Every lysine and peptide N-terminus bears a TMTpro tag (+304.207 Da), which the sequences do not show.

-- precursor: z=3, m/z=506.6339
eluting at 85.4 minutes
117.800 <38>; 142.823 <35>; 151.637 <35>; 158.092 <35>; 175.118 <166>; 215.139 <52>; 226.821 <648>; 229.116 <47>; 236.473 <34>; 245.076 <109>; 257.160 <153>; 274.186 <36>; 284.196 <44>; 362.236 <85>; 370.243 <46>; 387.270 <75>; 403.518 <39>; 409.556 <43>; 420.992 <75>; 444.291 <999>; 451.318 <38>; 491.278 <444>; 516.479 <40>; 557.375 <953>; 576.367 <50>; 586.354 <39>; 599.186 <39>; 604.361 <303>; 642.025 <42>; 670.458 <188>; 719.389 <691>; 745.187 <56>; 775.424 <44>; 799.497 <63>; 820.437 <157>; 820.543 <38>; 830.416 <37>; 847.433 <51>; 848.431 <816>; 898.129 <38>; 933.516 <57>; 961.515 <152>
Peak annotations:
- 175.118: y1 +R
- 274.186: y2 +V
- 387.270: y3 +I
- 444.291: y4 +G
- 557.375: y5 +I
- 670.458: y6 +I
- 799.497: y7 +E
- 362.236: b1 +G
- 491.278: b2 +E
- 604.361: b3 +L
- 719.389: b4 +D
- 848.431: b5 +E
- 961.515: b6 +I
- 158.092: y1-NH3
- 257.160: y2-NH3
- 370.243: y3-NH3
- 586.354: b3-H2O
- 830.416: b5-H2O
- 576.367: a3
- 820.437: a5
- 933.516: a6
- 229.116: internal-LD
- 245.076: internal-DE
- 284.196: internal-IIG
Match: GELDEIIGIVR (very strong)
Modifications: only the fixed ones
Chemical formula: C61[13C]7H117N15[15N]2O21
Error: +0.9 ppm
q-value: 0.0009

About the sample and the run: Digestion of the proteins employed trypsin. Which instrument? Orbitrap Fusion Lumos.